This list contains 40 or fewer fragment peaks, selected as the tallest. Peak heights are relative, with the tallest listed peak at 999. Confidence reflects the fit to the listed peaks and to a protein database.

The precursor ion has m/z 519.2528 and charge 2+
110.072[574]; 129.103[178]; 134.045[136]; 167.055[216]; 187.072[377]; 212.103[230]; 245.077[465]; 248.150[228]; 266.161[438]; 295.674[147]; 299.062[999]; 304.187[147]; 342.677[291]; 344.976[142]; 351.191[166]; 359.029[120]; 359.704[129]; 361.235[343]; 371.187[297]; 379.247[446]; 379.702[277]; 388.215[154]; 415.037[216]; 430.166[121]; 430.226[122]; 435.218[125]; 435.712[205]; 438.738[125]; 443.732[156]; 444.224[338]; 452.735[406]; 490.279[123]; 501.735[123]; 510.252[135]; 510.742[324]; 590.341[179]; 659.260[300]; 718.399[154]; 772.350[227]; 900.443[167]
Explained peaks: immonium H 110.072; y1 134.045; int GE 187.072; int PN 212.103; y2-H2O 245.077; b2-H2O 248.150; b2 266.161; b5++ 295.674; b6-NH3++ 351.191; b6++ 359.704; b3-H2O 361.235; b3 379.247; b7-NH3++ 379.702; b7++ 388.215; b8-H2O++ 443.732; b8-NH3++ 444.224; b8++ 452.735; p-H2O++ 510.252; p-NH3++ 510.742; b5 590.341; y6 659.260; b6 718.399; y7 772.350; y8 900.443
Hits:
1. HKLPNQGED (confidence 99%)
Mods: none; Formula: C43H68N14O16; Calculated mass: 1036.4938 Da; Matched intensity: 65%; Bond coverage: 7 of 8; Protein match: Mitochondrial genome maintenance exonuclease 1 (MGME1, Q9BQP7); Location: 85-93; Residues whose order the peaks leave open: P4-N5

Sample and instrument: The specimen is from Homo sapiens. Fragment ions were generated by HCD.